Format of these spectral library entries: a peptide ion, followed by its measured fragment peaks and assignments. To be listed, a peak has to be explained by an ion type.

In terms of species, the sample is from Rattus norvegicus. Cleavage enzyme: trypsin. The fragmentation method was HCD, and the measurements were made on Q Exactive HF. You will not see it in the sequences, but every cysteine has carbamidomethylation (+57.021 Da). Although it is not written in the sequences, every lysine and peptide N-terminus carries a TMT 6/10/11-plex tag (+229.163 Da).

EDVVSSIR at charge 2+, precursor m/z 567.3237
158.092,128(y1-NH3) 175.119,426(y1) 230.170,999(tag ion) 271.176,82(y2-NH3) 474.240,247(b2) 573.308,164(b3)
660.404,189(y6) 672.377,130(b4) 759.407,84(b5) 775.434,177(y7) 828.430,91(b6-H2O) 846.438,134(b6)
ID confidence: 99%

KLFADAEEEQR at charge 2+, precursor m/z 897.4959
112.087,37(R-NH3 immonium) 158.092,35(y1-NH3) 175.119,357(y1) 230.170,453(tag ion) 286.151,54(y2-NH3) 303.178,631(y2)
432.221,230(y3) 517.329,93(b5++) 559.435,37(a1) 561.262,277(y4) 587.427,301(b1) 617.368,42(b7++)
700.510,113(b2) 746.411,74(b9++) 761.343,999(y6) 810.437,109(b10++) 847.580,105(b3) 888.483,150(parent-H2O++)
888.982,513(parent-NH3++) 918.617,55(b4) 947.408,85(y8) 1033.648,756(b5) 1094.470,109(y9) 1104.682,35(b6)
1207.558,186(y10) 1233.731,159(b7) 1362.752,130(b8) 1491.814,225(b9)
ID confidence: 99%

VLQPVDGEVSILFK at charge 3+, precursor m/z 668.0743
102.056,94(E immonium) 120.081,106(F immonium) 169.134,111(internal PV-CO) 173.129,64(internal SI-CO) 187.071,77(internal GE) 187.108,35(internal VS)
197.129,35(internal PV) 201.124,59(internal SI) 230.171,125(tag ion) 302.098,129(internal DGE) 312.156,110(internal PVD) 329.239,26(b1)
369.177,44(internal PVDG) 376.276,519(y1) 442.324,98(b2) 498.221,96(internal PVDGE) 523.345,999(y2) 570.382,799(b3)
636.430,615(y3) 749.513,119(y4) 766.504,303(b5) 836.549,278(y5) 881.531,187(b6) 938.548,121(b7)
1067.596,311(b8) 1166.663,25(b9) 1235.680,211(b10-H2O) 1236.701,103(y9)
ID confidence: 99%